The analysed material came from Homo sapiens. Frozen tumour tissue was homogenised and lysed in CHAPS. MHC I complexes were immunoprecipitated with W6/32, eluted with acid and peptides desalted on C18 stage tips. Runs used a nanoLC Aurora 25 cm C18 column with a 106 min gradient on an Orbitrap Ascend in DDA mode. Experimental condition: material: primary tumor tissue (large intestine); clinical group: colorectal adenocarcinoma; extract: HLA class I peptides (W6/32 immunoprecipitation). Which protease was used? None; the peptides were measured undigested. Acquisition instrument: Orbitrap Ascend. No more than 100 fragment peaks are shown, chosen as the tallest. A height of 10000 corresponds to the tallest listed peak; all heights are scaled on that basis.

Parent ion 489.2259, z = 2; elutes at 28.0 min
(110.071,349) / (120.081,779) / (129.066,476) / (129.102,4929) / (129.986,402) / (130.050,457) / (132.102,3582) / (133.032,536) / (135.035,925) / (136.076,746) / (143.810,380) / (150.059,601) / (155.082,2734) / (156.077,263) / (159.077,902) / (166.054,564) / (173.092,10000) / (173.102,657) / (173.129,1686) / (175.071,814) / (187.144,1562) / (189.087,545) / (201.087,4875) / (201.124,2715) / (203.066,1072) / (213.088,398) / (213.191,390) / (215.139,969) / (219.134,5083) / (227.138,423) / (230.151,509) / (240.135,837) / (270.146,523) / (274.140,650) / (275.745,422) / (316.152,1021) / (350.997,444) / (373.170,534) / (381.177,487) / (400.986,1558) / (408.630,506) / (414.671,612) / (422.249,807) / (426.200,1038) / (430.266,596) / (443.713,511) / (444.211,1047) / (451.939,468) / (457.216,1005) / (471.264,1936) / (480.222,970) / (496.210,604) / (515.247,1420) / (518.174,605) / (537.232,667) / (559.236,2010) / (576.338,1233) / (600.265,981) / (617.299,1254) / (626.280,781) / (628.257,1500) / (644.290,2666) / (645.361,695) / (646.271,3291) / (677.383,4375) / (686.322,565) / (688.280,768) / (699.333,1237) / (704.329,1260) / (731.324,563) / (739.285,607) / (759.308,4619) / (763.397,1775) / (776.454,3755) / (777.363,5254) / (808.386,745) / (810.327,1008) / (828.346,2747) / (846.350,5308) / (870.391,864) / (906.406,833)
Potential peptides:
1. AEKDAEDSL - near certain
Modifications: none
Calculated monoisotopic mass: 976.4349 Da
Intensity explained: 44%
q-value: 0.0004
Source protein: DNA excision repair protein ERCC-5 (ERCC5, P28715)
Taxon: Homo sapiens
Precursor neutral mass: 976.437 Da
Residues whose order the peaks leave open: K3-D4
Ion assignments: 132.102: y1, 173.092: a2, 175.071: int(DS-CO), 201.087: b2, 201.124: y2-H2O, 203.066: int(DS), 219.134: y2, 316.152: y3-H2O, 373.170: int(EKD), 414.671: b8-H2O²⁺, 426.200: b4-H2O, 444.211: b4, 480.222: precursor-H2O²⁺, 515.247: b5, 626.280: b6-H2O, 644.290: b6, 777.363: y7, 828.346: b8-H2O, 846.350: b8, 906.406: y8